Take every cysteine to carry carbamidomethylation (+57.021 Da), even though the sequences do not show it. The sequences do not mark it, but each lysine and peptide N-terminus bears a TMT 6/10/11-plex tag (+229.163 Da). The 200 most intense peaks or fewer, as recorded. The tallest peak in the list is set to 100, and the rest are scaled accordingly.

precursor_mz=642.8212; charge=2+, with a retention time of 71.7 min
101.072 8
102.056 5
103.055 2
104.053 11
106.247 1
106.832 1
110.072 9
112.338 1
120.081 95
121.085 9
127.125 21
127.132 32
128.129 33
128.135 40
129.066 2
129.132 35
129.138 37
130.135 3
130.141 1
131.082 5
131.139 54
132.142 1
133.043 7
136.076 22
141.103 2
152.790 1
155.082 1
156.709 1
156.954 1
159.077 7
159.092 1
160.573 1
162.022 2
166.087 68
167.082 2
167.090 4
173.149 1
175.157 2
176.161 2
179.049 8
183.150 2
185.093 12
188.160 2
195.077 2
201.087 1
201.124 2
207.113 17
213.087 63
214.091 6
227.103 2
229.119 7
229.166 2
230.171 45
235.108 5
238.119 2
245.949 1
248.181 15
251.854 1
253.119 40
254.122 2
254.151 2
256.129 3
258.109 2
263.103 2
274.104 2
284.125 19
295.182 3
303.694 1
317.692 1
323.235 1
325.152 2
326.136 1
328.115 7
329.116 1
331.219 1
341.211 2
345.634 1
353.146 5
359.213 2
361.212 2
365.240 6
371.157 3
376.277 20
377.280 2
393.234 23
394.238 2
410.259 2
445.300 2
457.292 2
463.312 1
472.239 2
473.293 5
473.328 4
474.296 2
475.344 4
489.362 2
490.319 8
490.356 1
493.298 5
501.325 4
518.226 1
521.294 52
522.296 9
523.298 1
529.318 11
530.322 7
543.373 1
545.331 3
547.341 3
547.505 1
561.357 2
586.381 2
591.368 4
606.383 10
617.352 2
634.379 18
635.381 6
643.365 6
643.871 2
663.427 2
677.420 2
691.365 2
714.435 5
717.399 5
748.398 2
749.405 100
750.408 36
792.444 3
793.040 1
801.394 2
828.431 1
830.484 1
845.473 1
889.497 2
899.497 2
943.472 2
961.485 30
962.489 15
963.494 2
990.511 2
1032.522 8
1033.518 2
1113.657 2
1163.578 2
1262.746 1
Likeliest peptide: YQIDPDASF, very strong, 99%
Chemical formula: C56[13C]4H86N11[15N]O19
Monoisotopic mass: 1283.6237 Da
Intensity explained: 78%
Taxon: Oreochromis niloticus
Cleavage: one end was not made by the enzyme
Ion assignments: 101.072 -> immonium Q, 120.081 -> immonium F, 121.085 -> immonium F iso1, 127.125 -> tag reporter, 127.132 -> tag reporter, 128.129 -> tag reporter, 128.135 -> tag reporter, 129.132 -> tag reporter, 129.138 -> tag reporter, 130.135 -> tag reporter, 130.141 -> tag reporter, 131.082 -> internal-AS-CO, 131.139 -> tag reporter, 132.142 -> tag reporter iso1, 136.076 -> immonium Y, 159.077 -> internal-AS, 166.087 -> y1, 167.090 -> y1 iso1, 185.093 -> internal-DP-CO, 201.124 -> internal-ID-CO, 213.087 -> internal-DP, 214.091 -> internal-DP iso1, 229.119 -> internal-ID, 230.171 -> whole tag, 235.108 -> y2-H2O, 253.119 -> y2, 254.122 -> y2 iso1, 274.104 -> internal-DAS, 284.125 -> internal-PDA, 328.115 -> internal-DPD, 329.116 -> internal-DPD iso1, 365.240 -> a1, 371.157 -> internal-PDAS, 393.234 -> b1, 394.238 -> b1 iso1, 493.298 -> a2, 518.226 -> y5-H2O, 521.294 -> b2, 522.296 -> b2 iso1, 523.298 -> b2 iso2, 606.383 -> a3, 617.352 -> b3-NH3, 634.379 -> b3, 635.381 -> b3 iso1, 749.405 -> b4, 750.408 -> b4 iso1, 943.472 -> b6-H2O, 961.485 -> b6, 962.489 -> b6 iso1, 963.494 -> b6 iso2, 1032.522 -> b7, 1033.518 -> b7 iso1

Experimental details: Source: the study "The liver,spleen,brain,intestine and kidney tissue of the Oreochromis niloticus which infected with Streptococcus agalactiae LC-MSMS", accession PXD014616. Species sampled: Oreochromis niloticus niloticus. Proteins were proteolysed with trypsin. Which instrument and fragmentation? Q Exactive and HCD.